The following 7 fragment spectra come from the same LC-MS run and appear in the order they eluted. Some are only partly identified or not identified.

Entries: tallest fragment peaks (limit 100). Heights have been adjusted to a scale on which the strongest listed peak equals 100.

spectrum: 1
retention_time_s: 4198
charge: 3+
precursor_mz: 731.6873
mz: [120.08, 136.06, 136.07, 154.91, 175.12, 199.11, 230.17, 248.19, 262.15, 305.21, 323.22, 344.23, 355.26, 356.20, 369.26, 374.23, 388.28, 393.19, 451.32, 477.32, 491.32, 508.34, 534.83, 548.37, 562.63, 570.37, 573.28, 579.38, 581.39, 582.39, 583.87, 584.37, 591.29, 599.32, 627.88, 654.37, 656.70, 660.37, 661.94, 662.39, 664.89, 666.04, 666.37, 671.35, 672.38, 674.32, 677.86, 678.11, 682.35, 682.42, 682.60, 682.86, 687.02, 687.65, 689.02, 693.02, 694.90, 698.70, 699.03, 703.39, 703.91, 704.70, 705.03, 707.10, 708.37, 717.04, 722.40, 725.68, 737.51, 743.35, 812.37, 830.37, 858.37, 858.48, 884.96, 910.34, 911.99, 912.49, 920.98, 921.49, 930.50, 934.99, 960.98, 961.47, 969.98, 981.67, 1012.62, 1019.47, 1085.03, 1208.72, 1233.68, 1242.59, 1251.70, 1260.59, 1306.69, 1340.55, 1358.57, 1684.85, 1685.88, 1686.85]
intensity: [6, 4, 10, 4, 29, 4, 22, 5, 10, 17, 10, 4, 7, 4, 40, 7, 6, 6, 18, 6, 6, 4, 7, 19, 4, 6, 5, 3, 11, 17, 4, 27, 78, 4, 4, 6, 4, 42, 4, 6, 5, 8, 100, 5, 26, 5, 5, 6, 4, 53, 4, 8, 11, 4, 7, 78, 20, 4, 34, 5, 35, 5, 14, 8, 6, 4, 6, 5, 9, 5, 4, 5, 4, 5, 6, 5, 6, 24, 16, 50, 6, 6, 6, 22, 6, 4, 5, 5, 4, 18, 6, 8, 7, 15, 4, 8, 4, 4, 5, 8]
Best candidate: (+304.21)-K(+304.21)PFSVSS(+79.97)T(+79.97)PTMSR [fairly high, 90%] or (+304.21)-K(+304.21)PFSVS(+79.97)ST(+79.97)PTMSR [very low, 10%]
Localization is not certain.
Fragment ions (first sequence): 175.12: y1+ +R | 262.15: y2+ +S | 393.19: y3+ +M | 591.29: y5+ +PT | 737.51: b1+ +(+304.21)-K(+304.21) | 369.26: b1++ | 491.32: b3++ +PF | 534.83: b4++ +S | 584.37: b5++ +V | 627.88: b6++ +S | 573.28: y5-H2O+ | 674.32: y6-H3PO4+ | 1358.57: y12-H3PO4+ | 662.39: b7-H3PO4++ | 960.98: b12-H3PO4++ | 699.03: precursor-H3PO4+++ | 725.68: precursor-H2O+++ | 120.08: imm(F) | 305.21: cleaved tag

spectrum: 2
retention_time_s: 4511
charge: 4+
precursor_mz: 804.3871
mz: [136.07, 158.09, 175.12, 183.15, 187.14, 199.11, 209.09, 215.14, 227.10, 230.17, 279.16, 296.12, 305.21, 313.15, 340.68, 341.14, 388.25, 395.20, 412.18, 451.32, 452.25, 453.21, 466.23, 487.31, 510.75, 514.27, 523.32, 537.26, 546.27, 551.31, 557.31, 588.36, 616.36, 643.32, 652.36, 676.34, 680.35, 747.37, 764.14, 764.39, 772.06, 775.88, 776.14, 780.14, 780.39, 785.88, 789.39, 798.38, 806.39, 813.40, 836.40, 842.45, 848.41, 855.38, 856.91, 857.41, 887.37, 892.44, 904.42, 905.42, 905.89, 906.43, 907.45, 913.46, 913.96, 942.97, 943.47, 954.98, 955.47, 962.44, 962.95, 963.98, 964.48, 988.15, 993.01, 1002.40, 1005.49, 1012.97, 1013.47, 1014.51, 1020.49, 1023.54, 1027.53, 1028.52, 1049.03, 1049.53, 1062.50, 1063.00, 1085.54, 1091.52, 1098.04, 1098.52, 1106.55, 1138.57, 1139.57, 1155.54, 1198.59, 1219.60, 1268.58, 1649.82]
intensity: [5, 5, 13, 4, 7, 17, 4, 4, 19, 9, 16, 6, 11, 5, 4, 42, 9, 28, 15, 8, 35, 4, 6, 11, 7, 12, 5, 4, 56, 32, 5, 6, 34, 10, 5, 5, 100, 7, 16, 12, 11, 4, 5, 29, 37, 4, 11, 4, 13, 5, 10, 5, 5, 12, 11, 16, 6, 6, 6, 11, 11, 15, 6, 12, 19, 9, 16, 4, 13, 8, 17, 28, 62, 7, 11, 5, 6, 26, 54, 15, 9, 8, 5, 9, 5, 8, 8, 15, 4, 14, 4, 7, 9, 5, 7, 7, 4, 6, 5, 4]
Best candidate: (+304.21)-M(+15.99)VEPENAVTITPLRPEDDYS(+79.97)PRER [high, 99%]
Fragment ions: 175.12: y1+ +R | 557.31: y4+ +PRE | 279.16: y4++ | 887.37: y6+ +YS(+79.97) | 1002.40: y7+ +D | 855.38: y13++ | 905.89: y14++ +T | 962.44: y15++ +I | 1012.97: y16++ +T | 1062.50: y17++ +V | 452.25: b1+ +(+304.21)-M(+15.99) | 551.31: b2+ +V | 680.35: b3+ +E | 1020.49: b6+ +PEN | 1091.52: b7+ +A | 158.09: y1-NH3+ | 789.39: y6-H3PO4+ | 395.20: y6-H3PO4++ | 904.42: y7-H3PO4+ | 806.39: y13-H3PO4++ | 856.91: y14-H3PO4++ | 913.46: y15-H3PO4++ | 963.98: y16-H3PO4++ | 1049.03: y18-H3PO4++ | 487.31: b2-CH4SO+ | 616.36: b3-CH4SO+ | 842.45: b5-CH4SO+ | 1027.53: b7-CH4SO+ | 523.32: a2+ | 652.36: a3+ | 341.14: internal-PEN | 412.18: internal-PENA | 136.07: imm(Y) | 305.21: cleaved tag | 857.41: y14-H3PO4++ M+1 | 913.96: y15-H3PO4++ M+1 | 962.95: y15++ M+1 | 964.48: y16-H3PO4++ M+1 | 1013.47: y16++ M+1 | 1049.53: y18-H3PO4++ M+1 | 1063.00: y17++ M+1

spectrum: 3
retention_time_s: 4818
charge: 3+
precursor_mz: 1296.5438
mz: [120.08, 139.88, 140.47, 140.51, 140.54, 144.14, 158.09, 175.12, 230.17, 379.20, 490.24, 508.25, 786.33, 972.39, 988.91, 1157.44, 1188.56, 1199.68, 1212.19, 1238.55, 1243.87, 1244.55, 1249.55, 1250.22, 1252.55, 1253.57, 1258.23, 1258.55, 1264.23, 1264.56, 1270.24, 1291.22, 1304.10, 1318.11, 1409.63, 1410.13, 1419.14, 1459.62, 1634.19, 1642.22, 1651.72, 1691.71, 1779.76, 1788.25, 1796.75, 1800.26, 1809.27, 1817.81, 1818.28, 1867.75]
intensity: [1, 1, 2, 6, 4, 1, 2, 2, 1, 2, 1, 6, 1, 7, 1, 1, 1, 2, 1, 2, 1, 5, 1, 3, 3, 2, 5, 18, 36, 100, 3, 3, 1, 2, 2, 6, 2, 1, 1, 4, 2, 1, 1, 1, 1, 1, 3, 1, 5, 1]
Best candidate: (+304.21)-TGYGGGFNERENVEYIEREES(+79.97)DGEYDEFGR [low, 50%] or (+304.21)-T(+79.97)GYGGGFNERENVEYIEREESDGEYDEFGR [very low, 5%]
Localization is not certain.
Fragment ions (first sequence): 175.12: y1+ +R | 379.20: y3+ +FG | 508.25: y4+ +E | 786.33: y6+ +YD | 972.39: y8+ +GE | 1188.56: b18++ | 158.09: y1-NH3+ | 490.24: y4-H2O+ | 1409.63: b22-H3PO4++ | 1779.76: b28-H3PO4++ | 120.08: imm(F)

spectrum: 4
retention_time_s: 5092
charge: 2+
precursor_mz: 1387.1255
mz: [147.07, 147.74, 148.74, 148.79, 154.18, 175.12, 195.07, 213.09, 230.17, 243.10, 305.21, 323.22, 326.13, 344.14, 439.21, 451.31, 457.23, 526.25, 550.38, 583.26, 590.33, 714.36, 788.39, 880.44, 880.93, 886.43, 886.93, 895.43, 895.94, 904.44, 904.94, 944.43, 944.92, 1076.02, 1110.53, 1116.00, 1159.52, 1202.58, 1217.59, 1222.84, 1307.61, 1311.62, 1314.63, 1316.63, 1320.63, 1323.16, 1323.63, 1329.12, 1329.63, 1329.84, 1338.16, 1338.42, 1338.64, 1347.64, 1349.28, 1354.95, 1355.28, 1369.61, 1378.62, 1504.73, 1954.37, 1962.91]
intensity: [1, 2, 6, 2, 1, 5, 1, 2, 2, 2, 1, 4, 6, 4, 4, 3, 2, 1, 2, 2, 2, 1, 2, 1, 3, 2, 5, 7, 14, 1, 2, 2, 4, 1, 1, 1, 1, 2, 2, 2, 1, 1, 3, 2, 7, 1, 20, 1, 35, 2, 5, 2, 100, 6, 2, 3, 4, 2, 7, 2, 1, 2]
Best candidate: (+42.01)-AETLSGLGDSGAAGAAALSSASS(+79.97)ETGTRR [low, 55%] or (+42.01)-AETLSGLGDSGAAGAAALSSAS(+79.97)SETGTRR [very low, 15%] or (+42.01)-AETLSGLGDSGAAGAAALSS(+79.97)ASSETGTRR [very low, 10%]
Localization is not certain.
Fragment ions (first sequence): 175.12: y1+ +R | 590.33: y5+ | 944.43: y20++ | 243.10: b2+ +(+42.01)-AE | 344.14: b3+ +T | 457.23: b4+ +L | 714.36: b7+ +SGL | 788.39: y7-H3PO4+ | 895.43: y20-H3PO4++ | 326.13: b3-H2O+ | 439.21: b4-H2O+ | 526.25: b5-H2O+ | 583.26: b6-H2O+ | 1378.62: precursor-NH3++ | 895.94: y20-H3PO4++ M+1 | 944.92: y20++ M+1

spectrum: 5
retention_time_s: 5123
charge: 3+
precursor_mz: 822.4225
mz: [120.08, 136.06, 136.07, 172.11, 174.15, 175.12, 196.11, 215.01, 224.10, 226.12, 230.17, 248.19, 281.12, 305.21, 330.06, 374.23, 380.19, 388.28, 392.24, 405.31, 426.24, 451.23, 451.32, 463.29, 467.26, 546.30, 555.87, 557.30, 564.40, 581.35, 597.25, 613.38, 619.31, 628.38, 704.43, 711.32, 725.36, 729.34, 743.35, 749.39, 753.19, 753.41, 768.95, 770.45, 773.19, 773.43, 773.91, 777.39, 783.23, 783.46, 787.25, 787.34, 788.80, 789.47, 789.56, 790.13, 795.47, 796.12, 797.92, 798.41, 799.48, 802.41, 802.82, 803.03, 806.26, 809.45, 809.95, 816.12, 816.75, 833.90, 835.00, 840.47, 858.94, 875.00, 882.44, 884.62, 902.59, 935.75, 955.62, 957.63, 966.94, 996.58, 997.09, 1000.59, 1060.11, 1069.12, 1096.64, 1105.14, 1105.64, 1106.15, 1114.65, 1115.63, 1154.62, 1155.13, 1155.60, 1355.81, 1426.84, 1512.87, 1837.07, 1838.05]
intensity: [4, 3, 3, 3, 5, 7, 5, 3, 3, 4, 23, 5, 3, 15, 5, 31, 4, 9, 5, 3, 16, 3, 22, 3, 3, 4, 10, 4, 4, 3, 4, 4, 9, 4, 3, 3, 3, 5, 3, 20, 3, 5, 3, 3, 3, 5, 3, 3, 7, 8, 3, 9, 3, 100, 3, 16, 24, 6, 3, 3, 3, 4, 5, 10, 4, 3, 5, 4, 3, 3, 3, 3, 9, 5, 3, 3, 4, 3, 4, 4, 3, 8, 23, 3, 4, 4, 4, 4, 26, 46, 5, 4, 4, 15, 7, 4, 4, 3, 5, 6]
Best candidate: (+304.21)-NMS(+79.97)PDEIK(+304.21)IPPEPPGR [fairly high, 90%]
Fragment ions: 175.12: y1+ +R | 426.24: y4+ +PPG | 749.39: y7+ +PPE | 704.43: y10++ +IK(+304.21)I | 768.95: y11++ +E | 875.00: y13++ +PD | 858.94: b9++ | 619.31: b3-H3PO4+ | 753.41: b8-H3PO4++ | 809.95: b9-H3PO4++ | 816.75: precursor-NH3+++ | 305.21: cleaved tag

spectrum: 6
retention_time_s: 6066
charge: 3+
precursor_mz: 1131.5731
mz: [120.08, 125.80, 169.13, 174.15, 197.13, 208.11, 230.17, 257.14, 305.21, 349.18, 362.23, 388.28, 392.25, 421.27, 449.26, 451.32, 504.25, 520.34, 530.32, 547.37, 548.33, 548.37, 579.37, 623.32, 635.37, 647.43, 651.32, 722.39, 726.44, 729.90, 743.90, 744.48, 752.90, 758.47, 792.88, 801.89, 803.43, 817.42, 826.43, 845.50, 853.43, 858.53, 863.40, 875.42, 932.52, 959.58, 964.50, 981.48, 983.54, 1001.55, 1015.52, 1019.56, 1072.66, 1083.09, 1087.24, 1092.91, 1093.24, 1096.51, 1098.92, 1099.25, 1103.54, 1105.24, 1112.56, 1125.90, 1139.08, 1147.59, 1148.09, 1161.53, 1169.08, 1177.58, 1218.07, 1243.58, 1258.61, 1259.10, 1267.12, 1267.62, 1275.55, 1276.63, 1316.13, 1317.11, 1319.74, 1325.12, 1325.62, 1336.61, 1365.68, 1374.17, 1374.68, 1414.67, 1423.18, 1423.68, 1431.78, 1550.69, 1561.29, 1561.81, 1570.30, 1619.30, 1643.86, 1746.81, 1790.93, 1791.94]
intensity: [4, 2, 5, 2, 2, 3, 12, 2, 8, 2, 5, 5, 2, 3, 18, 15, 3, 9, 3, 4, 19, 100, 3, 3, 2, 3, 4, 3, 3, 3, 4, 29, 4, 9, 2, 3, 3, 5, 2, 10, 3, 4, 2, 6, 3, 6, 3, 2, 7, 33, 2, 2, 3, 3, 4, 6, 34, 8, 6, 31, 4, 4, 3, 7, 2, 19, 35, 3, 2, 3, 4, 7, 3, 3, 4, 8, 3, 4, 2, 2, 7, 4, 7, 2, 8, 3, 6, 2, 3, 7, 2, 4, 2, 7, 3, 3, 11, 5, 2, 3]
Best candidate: (+304.21)-GSVPLSSS(+79.97)PPATHFPDETEITNPVPK(+304.21) [fairly high, 95%]
Fragment ions: 451.32: y1+ +K(+304.21) | 548.37: y2+ +P | 647.43: y3+ +V | 744.48: y4+ +P | 858.53: y5+ +N | 959.58: y6+ +T | 1072.66: y7+ +I | 1431.78: y10+ +ETE | 1643.86: y12+ +PD | 1790.93: y13+ +F | 964.50: y14++ +H | 1147.59: y18++ | 362.23: b1+ +(+304.21)-G | 449.26: b2+ +S | 548.33: b3+ +V | 758.47: b5+ +PL | 845.50: b6+ +S | 932.52: b7+ +S | 801.89: b13++ | 875.42: b14++ +F | 1096.51: b18++ | 1325.12: b22++ | 1423.18: b24++ +PV | 1139.08: y18-NH3++ | 530.32: b3-H2O+ | 1001.55: b8-H3PO4+ | 752.90: b13-H3PO4++ | 792.88: b13-H2O++ | 826.43: b14-H3PO4++ | 1374.17: b24-H3PO4++ | 421.27: a2+ | 520.34: a3+ | 1098.92: precursor-H3PO4+++ | 1125.90: precursor-NH3+++ | 169.13: internal-VP-CO | 197.13: internal-VP | 504.25: internal-PPATH | 651.32: internal-PPATHF | 120.08: imm(F) | 305.21: cleaved tag | 1148.09: y18++ M+1 | 1325.62: b22++ M+1 | 1374.68: b24-H3PO4++ M+1 | 1423.68: b24++ M+1 | 1791.94: y13+ M+1

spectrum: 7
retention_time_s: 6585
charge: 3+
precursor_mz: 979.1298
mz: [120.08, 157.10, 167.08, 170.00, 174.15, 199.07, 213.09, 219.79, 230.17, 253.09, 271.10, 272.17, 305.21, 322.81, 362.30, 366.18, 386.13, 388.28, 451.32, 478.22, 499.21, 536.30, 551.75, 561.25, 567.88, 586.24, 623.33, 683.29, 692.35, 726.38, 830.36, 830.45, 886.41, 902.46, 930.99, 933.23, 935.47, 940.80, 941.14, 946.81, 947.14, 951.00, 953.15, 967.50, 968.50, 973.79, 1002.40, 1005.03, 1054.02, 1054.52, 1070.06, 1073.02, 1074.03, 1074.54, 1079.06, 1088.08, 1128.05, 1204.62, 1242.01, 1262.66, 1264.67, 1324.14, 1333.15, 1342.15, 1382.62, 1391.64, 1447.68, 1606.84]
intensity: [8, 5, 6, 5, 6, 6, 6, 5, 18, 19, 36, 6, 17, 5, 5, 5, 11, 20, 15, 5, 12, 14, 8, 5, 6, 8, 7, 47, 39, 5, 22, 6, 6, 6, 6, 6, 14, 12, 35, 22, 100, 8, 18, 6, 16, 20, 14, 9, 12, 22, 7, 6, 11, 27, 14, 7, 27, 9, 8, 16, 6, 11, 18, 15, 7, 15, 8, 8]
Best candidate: (+304.21)-SGSSS(+79.97)PDSEITELK(+304.21)FPSINHD [fairly high, 90%]
Fragment ions: 271.10: y2+ +HD | 967.50: y14++ | 536.30: b3+ +(+304.21)-SGS | 623.33: b4+ +S | 1002.40: b7+ +S(+79.97)PD | 1054.02: b14++ | 1333.15: b19++ | 253.09: y2-H2O+ | 692.35: b5-H3PO4+ | 1005.03: b14-H3PO4++ | 1324.14: b19-H2O++ | 120.08: imm(F) | 305.21: cleaved tag | 1054.52: b14++ M+1

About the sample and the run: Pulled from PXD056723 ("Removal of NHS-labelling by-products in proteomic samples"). Organisms in this study: Homo sapiens and Bos taurus. The peptides result from digestion with trypsin. Instrument: Orbitrap Ascend; fragmentation: HCD.